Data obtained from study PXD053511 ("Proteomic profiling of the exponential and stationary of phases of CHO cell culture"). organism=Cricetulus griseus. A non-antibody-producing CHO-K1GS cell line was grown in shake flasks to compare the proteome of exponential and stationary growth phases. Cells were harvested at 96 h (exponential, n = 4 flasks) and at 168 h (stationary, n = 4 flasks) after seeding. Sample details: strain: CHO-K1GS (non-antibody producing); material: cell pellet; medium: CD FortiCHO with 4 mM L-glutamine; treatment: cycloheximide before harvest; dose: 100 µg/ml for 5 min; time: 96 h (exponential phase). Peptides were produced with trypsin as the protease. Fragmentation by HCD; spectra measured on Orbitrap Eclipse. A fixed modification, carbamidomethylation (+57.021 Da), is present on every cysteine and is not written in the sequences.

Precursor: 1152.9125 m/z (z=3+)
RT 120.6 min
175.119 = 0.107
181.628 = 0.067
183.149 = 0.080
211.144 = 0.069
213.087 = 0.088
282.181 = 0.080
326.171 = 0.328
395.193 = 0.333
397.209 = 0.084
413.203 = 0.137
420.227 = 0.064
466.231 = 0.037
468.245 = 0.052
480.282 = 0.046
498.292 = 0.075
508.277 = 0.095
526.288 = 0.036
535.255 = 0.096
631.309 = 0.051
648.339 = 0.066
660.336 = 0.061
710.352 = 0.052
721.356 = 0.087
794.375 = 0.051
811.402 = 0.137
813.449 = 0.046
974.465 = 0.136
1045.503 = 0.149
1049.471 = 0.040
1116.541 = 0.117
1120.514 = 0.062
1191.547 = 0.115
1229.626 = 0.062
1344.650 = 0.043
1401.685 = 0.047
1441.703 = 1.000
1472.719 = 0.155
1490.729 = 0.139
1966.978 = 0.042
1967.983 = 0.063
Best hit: LSVPTYGLQCTQAAPLDSIPDLAAYYIDCIK (confidence 0.90)
PTMs: only the fixed ones | Precursor mass error: +4.7 ppm | Explained intensity: 80% | Precursor neutral mass: 3455.716 Da
Identified fragments: 183.15 is int PL-CO | 211.14 is int PL | 213.09 is int PD | 282.18 is b3-H2O | 326.17 is int PLD | 397.21 is int APLD | 413.20 is int PLDS | 420.23 is y3 | 468.25 is int PDLAA | 480.28 is b5-H2O | 498.29 is b5 | 526.29 is int PLDSI | 535.26 is y4 | 631.31 is y5-NH3 | 648.34 is y5 | 660.34 is int PTYGLQ | 721.36 is y12 2+ | 794.38 is y6-NH3 | 811.40 is y6 | 813.45 is b8-H2O | 974.47 is y7 | 1045.50 is y8 | 1116.54 is y9 | 1229.63 is y10 | 1344.65 is y11 | 1401.69 is b13-H2O | 1441.70 is y12 | 1472.72 is b14-H2O | 1490.73 is b14 | 1966.98 is y17 | 1967.98 is y17 isotope